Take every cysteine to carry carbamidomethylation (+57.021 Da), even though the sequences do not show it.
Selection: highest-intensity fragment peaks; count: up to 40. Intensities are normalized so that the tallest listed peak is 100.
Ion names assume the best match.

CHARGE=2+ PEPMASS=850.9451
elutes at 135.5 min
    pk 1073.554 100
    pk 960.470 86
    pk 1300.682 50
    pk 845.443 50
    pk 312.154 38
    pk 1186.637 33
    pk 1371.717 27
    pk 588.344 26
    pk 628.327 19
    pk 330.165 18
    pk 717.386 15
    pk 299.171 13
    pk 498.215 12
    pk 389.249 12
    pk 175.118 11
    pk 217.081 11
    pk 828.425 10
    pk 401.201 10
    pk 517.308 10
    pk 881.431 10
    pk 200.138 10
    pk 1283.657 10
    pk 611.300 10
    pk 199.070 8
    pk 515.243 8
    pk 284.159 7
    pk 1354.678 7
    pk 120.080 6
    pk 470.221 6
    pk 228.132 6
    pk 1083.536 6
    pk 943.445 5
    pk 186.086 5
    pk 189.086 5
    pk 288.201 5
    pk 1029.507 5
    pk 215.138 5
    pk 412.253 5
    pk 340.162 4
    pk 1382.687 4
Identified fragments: y1+ at 175.118, int AN at 186.086, a2+ at 189.086, b2-H2O+ at 199.070, int NL-CO at 200.138, int TL at 215.138, b2+ at 217.081, int NL at 228.132, y2+ at 288.201, int LAN at 299.171, b3-H2O+ at 312.154, b3+ at 330.165, y3+ at 389.249, b4+ at 401.201, int LANL at 412.253, b5-NH3+ at 498.215, b5+ at 515.243, y4+ at 517.308, y5+ at 588.344, b6-NH3+ at 611.300, b6+ at 628.327, y6+ at 717.386, y7-NH3+ at 828.425, y7+ at 845.443, y8-NH3+ at 943.445, y8+ at 960.470, y9+ at 1073.554, y10+ at 1186.637, y11-NH3+ at 1283.657, y11+ at 1300.682, y12-NH3+ at 1354.678, y12+ at 1371.717
Matches:
- DTLANLLDQEAQTLR, probability 99%
Elemental formula: C71H121N21O27
Monoisotopic mass: 1699.8741 Da
Mass error: +0.9 ppm
Matched intensity: 93%
Bonds covered: 13 of 14
From protein: UspA domain-containing protein (MEDL_14608, A0A8S3QYF4)
Position in protein: 67-81
Species: Mytilus edulis
Neutral mass: 1699.876 Da
Order taken from the database: D1-T2

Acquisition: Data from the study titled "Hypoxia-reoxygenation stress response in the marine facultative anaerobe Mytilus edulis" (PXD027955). Sample from Mytilus edulis. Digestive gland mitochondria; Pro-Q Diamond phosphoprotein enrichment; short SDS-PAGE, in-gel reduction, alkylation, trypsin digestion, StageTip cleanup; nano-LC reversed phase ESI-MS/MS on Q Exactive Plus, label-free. The sample: material: digestive gland mitochondria; extract: phosphoprotein enrichment; treatment: normoxic control. Digestion: trypsin.